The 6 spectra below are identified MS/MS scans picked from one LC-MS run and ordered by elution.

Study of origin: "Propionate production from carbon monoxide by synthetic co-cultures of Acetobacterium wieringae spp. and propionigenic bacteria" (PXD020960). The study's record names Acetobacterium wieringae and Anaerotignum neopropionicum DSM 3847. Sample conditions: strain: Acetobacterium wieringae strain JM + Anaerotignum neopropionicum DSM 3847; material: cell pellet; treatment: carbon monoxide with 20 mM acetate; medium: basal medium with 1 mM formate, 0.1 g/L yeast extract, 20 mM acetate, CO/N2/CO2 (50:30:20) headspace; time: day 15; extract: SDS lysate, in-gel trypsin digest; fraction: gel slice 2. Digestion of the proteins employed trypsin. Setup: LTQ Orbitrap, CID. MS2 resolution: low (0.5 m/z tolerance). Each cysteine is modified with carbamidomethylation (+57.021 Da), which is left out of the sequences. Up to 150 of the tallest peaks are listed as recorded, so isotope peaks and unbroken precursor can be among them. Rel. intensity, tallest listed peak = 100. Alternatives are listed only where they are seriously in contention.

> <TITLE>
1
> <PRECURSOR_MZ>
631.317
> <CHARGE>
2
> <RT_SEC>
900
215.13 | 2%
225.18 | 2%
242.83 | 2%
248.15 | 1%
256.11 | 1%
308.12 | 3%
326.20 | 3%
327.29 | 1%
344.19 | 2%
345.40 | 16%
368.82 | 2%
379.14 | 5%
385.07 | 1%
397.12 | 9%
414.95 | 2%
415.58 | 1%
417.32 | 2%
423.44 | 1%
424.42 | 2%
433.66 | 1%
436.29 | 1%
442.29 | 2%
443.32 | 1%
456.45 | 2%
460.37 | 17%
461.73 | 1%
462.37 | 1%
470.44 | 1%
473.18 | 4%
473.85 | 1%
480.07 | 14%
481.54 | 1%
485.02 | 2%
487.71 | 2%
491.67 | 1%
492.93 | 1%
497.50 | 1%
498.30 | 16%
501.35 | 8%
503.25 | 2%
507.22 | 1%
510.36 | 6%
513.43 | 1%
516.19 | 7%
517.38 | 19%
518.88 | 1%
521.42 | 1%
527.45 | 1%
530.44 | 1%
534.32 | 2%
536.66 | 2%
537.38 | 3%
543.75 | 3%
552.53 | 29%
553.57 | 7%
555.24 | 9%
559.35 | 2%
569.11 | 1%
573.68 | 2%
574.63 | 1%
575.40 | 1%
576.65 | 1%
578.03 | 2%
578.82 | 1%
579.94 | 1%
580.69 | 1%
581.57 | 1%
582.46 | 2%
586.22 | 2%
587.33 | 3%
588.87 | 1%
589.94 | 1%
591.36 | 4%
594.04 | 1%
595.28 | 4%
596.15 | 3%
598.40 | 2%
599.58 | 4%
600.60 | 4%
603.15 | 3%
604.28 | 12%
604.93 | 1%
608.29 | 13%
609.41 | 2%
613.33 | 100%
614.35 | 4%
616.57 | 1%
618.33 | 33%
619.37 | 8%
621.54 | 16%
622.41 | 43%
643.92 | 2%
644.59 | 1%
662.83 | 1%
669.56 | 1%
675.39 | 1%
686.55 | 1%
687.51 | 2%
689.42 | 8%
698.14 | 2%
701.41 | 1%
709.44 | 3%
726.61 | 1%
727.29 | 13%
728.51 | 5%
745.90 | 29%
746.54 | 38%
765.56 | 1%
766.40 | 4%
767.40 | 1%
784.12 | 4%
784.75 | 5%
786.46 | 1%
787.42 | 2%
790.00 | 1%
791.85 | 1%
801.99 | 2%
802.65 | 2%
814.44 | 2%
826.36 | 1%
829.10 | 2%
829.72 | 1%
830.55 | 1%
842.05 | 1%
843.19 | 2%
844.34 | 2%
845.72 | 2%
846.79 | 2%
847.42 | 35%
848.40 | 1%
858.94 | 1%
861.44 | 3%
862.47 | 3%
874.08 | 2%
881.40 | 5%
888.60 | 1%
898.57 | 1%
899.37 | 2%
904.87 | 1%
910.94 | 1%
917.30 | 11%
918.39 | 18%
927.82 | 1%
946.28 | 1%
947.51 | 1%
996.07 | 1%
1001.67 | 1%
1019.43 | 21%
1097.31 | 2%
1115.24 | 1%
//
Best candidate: ELTATGATGDPTK (confidence 99%)
What each peak is: 225.18: b2-H2O; 326.20: b3-H2O; 345.40: y3 or y7²⁺; 397.12: b4-H2O; 424.42: y9²⁺; 442.29: y4-H2O; 460.37: y4; 498.30: b5-H2O; 501.35: y11-H2O²⁺; 510.36: y11²⁺; 516.19: b5; 517.38: y5; 555.24: b6-H2O; 618.33: y6; 619.37: y6 iso1; 622.41: parent-H2O²⁺; 689.42: y7; 727.29: b8-H2O; 746.54: y8; 847.42: y9; 848.40: y9 iso1; 899.37: b10-H2O; 917.30: b10; 918.39: y10; 1019.43: y11

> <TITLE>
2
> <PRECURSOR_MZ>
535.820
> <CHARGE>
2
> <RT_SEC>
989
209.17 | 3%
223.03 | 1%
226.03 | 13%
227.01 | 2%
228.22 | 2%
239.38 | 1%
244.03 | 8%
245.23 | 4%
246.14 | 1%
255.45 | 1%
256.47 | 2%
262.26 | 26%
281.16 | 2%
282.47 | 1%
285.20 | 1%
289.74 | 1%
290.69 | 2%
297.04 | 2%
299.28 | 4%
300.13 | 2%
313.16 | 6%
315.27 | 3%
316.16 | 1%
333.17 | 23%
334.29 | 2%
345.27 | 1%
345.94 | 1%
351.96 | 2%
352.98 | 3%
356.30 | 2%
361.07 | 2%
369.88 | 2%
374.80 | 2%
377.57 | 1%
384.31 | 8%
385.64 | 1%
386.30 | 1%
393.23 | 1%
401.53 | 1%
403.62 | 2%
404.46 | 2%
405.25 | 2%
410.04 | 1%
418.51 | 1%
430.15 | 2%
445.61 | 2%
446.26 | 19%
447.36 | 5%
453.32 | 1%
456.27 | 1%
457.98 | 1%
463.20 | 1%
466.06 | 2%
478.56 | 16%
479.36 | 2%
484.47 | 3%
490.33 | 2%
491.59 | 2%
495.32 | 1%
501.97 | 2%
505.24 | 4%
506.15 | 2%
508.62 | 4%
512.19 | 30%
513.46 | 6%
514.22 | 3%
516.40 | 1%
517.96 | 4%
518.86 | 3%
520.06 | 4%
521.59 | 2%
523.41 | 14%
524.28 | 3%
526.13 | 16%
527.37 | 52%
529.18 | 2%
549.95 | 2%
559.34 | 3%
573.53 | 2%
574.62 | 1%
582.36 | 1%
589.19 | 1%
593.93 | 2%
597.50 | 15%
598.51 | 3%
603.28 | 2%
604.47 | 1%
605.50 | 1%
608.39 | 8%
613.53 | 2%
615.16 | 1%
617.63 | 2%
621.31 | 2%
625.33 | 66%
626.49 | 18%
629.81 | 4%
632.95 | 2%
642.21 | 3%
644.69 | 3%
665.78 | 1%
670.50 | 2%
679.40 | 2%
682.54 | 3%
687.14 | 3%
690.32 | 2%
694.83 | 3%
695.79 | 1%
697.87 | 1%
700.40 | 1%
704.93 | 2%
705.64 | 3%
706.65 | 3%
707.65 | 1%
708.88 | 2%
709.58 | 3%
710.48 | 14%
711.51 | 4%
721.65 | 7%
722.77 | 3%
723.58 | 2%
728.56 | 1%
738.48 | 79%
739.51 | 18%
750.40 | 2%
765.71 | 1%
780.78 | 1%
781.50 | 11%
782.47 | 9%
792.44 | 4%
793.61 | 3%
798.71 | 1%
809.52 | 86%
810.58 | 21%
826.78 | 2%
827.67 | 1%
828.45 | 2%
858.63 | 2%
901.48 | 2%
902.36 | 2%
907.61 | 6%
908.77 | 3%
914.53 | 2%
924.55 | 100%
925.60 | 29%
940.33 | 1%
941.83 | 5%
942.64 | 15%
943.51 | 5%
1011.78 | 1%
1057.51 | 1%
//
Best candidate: RVQQILADK (confidence 99%)
What each peak is: 262.26: y2; 315.27: y3-H2O; 333.17: y3; 384.31: b3; 446.26: y4; 447.36: y4 iso1; 512.19: b4; 559.34: y5; 608.39: b5-NH3; 625.33: b5; 626.49: b5 iso1; 710.48: a6; 738.48: b6; 739.51: b6 iso1; 781.50: a7; 792.44: b7-NH3; 809.52: b7; 810.58: b7 iso1; 907.61: b8-NH3; 908.77: b8-NH3 iso1; 914.53: y8; 924.55: b8; 925.60: b8 iso1

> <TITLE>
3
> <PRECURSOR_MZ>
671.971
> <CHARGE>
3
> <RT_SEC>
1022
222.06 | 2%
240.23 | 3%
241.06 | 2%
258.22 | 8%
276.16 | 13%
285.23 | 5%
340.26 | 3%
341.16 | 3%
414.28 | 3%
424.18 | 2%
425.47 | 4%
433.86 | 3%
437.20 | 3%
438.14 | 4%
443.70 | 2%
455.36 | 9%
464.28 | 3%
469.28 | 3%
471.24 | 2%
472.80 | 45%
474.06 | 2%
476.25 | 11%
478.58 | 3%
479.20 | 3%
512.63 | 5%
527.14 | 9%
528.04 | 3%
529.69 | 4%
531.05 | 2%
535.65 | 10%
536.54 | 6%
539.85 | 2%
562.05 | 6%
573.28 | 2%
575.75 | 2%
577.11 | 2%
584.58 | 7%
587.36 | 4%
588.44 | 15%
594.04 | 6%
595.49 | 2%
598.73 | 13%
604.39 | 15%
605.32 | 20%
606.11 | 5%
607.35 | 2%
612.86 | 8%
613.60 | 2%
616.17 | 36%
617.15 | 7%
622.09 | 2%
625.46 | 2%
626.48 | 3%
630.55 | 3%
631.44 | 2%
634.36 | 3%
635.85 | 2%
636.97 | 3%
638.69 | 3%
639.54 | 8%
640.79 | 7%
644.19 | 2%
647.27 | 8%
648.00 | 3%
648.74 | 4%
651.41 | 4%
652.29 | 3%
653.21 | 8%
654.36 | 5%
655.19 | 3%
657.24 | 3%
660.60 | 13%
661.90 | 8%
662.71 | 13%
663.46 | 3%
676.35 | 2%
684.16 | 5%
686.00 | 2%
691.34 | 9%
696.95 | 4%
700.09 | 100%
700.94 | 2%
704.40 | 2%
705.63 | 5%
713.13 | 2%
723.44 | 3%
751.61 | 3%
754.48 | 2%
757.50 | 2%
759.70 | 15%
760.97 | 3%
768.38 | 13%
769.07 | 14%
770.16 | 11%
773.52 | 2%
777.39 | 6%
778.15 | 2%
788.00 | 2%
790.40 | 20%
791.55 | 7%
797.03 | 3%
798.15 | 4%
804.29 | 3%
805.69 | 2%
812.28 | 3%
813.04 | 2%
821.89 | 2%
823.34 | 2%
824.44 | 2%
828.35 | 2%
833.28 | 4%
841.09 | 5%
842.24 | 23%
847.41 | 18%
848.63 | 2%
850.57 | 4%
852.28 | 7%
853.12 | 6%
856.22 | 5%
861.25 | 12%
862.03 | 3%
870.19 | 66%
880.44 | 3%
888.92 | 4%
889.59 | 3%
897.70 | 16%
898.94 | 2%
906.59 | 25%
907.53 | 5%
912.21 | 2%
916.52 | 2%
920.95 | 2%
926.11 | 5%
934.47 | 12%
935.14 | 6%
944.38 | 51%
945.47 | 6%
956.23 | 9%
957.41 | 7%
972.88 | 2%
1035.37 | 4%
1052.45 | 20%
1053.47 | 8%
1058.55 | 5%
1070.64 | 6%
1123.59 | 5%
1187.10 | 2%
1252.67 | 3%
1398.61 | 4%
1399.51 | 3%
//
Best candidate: AMEFHPDKNPGNAEAEEK (confidence 99%)
What each peak is: 276.16: y2; 472.80: y9²⁺; 476.25: y4; 479.20: b4; 535.65: b9²⁺; 605.32: y5; 616.17: b5; 617.15: b5 iso1; 676.35: y6; 700.09: y13²⁺; 768.38: y14²⁺; 790.40: y7; 791.55: y7 iso1; 828.35: b7; 842.24: y15²⁺; 847.41: y8; 870.19: b16²⁺; 906.59: y16²⁺; 934.47: b17²⁺; 944.38: y9; 945.47: y9 iso1; 1052.45: b9-H2O; 1058.55: y10; 1398.61: y13; 1399.51: y13 iso1

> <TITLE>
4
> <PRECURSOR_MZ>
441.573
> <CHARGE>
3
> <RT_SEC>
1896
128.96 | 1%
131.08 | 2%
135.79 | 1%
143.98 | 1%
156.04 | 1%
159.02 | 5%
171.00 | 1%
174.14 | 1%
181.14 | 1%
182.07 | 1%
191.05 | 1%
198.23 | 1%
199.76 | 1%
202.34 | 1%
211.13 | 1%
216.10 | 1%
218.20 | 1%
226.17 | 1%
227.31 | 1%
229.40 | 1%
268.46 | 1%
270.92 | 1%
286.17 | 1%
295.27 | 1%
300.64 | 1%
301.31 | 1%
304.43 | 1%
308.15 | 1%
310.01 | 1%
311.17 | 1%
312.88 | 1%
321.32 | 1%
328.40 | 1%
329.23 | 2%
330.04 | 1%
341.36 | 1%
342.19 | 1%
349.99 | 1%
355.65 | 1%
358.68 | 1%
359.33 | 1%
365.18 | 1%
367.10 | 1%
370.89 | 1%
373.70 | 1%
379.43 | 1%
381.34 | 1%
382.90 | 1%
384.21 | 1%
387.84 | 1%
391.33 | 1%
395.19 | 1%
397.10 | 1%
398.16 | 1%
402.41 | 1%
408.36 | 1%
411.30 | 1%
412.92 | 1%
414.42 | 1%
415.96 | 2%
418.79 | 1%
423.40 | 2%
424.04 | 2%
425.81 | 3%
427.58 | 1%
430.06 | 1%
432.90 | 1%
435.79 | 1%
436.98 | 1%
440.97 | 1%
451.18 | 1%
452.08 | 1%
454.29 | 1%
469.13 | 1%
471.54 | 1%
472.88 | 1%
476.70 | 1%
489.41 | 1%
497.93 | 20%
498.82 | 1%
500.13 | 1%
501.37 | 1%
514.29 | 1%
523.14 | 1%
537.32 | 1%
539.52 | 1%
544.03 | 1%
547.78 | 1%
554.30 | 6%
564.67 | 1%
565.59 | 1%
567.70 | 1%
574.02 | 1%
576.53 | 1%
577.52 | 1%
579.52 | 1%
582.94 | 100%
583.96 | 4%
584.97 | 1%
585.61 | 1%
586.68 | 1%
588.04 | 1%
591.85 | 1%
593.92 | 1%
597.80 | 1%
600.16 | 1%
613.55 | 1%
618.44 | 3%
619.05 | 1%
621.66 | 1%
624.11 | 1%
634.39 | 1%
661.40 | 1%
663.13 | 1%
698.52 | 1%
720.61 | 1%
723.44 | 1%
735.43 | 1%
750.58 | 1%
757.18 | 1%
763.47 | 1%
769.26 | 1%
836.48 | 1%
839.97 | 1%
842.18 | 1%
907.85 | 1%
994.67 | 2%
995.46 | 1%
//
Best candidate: SAGISALFSEGKR (confidence 90%)
What each peak is: 159.02: b2; 329.23: b4; 497.93: y9²⁺; 554.30: y10²⁺; 582.94: y11²⁺; 618.44: y12²⁺

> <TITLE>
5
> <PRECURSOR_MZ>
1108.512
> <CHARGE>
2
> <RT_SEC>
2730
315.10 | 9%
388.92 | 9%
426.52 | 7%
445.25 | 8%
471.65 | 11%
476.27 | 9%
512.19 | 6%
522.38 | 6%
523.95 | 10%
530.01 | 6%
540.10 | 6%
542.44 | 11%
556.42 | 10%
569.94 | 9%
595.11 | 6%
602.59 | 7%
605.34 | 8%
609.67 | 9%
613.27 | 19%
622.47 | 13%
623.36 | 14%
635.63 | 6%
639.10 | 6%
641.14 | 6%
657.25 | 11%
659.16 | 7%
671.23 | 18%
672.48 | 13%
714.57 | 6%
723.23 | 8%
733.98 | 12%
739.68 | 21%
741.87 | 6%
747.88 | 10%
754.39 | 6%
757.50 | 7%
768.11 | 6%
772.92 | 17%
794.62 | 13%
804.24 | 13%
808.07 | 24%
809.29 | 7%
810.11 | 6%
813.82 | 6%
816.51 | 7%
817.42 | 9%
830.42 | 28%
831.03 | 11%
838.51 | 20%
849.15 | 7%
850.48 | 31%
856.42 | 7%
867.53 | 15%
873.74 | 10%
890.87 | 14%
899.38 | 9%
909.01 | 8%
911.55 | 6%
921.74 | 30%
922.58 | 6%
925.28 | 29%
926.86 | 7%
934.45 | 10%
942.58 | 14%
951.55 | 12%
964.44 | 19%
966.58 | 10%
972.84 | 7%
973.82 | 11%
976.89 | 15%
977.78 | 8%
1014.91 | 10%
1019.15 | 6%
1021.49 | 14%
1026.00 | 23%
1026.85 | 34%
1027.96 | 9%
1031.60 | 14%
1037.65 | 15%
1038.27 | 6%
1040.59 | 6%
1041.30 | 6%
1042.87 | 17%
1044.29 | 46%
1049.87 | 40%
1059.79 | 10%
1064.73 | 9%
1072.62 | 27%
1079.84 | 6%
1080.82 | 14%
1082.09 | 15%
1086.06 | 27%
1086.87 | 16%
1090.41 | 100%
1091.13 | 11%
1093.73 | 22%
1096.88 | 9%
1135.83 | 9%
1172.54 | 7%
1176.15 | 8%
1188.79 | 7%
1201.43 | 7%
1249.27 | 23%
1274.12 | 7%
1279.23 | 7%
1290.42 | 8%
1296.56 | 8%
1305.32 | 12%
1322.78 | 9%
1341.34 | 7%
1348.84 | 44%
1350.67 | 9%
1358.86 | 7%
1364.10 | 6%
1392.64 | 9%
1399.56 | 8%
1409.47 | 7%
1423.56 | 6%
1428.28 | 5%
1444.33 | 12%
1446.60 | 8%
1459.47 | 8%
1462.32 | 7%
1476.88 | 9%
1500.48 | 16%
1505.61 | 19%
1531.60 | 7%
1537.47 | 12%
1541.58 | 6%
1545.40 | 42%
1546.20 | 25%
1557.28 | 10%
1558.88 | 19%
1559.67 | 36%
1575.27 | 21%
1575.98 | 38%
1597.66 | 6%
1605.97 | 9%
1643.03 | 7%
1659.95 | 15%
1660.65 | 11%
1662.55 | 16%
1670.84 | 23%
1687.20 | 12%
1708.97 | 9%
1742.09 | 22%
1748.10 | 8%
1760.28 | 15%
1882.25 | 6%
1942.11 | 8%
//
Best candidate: VNDEAQPIGNYFNISTGDYV (confidence 90%)
What each peak is: 512.19: b5-NH3; 623.36: y6-H2O; 641.14: y6; 657.25: b6; 850.48: b8-NH3; 867.53: b8; 1021.49: b10-NH3; 1201.43: b11; 1348.84: b12; 1558.88: b14-NH3; 1559.67: y14; 1575.98: b14; 1670.84: y15-NH3

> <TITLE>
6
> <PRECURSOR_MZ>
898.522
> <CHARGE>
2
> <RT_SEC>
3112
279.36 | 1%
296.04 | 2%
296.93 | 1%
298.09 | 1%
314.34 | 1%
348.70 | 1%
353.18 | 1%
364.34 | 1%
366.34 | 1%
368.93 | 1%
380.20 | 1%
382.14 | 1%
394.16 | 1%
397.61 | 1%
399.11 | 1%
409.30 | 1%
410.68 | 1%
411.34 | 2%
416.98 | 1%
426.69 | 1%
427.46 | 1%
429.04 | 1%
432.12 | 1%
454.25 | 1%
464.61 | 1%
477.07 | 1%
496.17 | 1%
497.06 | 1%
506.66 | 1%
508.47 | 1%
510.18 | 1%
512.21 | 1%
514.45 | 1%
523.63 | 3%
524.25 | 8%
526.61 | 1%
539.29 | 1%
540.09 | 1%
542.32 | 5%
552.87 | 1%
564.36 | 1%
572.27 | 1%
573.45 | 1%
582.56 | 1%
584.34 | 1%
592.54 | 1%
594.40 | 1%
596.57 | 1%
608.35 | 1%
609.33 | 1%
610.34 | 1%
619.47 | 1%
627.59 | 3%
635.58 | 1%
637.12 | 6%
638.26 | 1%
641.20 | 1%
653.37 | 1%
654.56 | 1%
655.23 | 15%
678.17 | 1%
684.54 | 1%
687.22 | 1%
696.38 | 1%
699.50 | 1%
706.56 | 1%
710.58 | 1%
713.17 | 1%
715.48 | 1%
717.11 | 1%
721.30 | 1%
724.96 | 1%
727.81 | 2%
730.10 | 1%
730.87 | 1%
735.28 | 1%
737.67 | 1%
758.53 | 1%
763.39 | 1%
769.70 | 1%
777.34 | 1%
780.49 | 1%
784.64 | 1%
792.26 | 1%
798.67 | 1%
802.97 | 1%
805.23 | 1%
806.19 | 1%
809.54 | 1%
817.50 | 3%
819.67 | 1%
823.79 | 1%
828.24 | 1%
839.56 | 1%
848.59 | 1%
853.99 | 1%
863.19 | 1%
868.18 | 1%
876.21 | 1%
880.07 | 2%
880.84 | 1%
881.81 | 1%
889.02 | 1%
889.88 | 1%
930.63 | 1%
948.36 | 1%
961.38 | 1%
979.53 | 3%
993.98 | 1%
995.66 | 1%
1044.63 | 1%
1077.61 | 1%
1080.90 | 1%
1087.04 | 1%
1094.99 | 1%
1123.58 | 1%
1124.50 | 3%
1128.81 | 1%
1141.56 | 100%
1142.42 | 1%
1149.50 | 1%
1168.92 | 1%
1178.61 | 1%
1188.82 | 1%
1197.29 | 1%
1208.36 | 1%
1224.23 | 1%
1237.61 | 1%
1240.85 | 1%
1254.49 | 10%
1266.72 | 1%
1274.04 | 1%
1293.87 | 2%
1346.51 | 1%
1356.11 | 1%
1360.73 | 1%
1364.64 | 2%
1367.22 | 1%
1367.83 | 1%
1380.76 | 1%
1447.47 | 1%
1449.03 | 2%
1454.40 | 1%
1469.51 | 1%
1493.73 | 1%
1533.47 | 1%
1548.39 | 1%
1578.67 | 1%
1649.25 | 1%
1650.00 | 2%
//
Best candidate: LDLSLIPNISNLAEGVK (confidence 90%)
What each peak is: 524.25: b5-H2O; 542.32: b5; 637.12: b6-H2O; 638.26: b6-H2O iso1; 655.23: b6; 817.50: y8; 979.53: b9; 1124.50: y11-NH3; 1141.56: y11; 1142.42: y11 iso1; 1254.49: y12